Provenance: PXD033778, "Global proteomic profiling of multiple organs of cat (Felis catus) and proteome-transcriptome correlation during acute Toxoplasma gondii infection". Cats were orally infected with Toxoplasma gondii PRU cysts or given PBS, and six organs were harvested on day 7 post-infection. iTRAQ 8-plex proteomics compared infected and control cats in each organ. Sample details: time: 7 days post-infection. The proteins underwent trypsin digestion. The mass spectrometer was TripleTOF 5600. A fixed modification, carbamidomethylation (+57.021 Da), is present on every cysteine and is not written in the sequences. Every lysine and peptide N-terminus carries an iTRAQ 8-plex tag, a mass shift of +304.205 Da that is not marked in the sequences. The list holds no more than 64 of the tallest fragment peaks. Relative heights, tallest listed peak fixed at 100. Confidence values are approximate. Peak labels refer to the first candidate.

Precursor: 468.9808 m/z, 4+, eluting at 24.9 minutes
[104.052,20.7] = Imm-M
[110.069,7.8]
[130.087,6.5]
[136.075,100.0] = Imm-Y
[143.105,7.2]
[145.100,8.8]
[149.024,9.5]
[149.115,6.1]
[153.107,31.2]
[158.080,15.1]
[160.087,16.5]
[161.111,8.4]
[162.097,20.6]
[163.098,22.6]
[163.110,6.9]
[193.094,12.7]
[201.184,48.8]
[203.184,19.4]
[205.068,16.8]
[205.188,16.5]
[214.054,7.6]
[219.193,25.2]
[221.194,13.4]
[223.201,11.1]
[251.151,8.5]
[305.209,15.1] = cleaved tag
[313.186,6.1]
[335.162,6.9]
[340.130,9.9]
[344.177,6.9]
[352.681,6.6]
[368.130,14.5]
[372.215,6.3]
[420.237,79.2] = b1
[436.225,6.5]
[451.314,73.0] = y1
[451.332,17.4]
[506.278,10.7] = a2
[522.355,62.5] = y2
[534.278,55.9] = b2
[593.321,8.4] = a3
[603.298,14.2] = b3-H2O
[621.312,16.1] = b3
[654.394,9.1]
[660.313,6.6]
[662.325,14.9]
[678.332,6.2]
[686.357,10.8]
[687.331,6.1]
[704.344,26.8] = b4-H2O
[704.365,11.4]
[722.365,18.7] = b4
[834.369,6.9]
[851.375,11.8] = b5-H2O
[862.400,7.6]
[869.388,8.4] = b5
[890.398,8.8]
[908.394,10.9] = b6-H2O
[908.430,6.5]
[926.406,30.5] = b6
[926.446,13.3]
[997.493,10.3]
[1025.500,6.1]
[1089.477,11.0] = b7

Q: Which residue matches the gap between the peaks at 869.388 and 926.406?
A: The gap is 57.018, which matches glycine (G), residue mass 57.021.

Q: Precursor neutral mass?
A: The neutral mass is 1871.894 Da, from (m/z − 1.00728) × 4.

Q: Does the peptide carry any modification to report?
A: Yes. Modification(s): oxidation on M5.

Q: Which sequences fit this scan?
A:
  DNSTM[+15.9949]GYMMAK: high, 98%

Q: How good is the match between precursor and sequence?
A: Theoretical m/z 468.9833; mass error -5.3 ppm.